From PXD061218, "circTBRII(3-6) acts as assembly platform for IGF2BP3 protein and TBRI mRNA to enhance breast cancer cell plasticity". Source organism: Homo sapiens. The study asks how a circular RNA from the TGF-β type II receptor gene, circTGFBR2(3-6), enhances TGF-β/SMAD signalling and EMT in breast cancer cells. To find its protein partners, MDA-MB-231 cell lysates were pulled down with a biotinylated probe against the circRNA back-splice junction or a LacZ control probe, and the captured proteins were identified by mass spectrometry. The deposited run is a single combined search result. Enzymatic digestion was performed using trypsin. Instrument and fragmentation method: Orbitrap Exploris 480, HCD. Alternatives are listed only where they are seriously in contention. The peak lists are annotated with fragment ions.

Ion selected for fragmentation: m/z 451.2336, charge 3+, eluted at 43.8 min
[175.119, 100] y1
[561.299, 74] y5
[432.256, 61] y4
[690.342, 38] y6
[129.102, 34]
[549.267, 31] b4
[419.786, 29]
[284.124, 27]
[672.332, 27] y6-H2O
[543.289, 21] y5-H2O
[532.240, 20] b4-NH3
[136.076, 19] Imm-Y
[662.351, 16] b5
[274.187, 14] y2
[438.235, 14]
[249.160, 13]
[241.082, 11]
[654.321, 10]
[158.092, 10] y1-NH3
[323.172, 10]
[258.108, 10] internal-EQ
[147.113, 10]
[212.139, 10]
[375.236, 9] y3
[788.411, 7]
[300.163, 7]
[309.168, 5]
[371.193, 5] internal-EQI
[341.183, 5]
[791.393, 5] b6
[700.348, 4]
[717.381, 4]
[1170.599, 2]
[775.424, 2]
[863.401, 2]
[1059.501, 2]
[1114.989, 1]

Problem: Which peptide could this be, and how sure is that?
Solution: KYEQIEEGTVR, probability 0.99

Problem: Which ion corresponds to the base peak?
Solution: Identity of m/z 175.119: y1 - the last residue (R), charge 1+.

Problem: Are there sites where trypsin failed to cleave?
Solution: 1, C-terminal to K1.

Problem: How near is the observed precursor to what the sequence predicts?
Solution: The expected m/z is 451.2333, making the error +0.8 ppm.

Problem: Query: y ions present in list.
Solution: y1, y2, y3, y4, y5 and y6.